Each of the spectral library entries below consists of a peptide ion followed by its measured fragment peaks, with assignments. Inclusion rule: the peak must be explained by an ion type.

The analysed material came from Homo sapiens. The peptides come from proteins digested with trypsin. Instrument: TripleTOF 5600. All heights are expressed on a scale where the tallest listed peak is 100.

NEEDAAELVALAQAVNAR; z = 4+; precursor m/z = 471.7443
244.089=29 [b2]
272.124=25 [internal AAE]
360.199=100 [y3]
459.268=24 [y4]
488.169=45 [b4]
530.304=57 [y5]
630.239=31 [b6]
641.333=29 [y6-NH3]
658.357=82 [y6]
729.395=49 [y7]
756.405=29 [y15(2+)]
759.277=33 [b7]
842.499=26 [y8]
872.366=42 [b8]
913.521=21 [y9]
Reliability: confident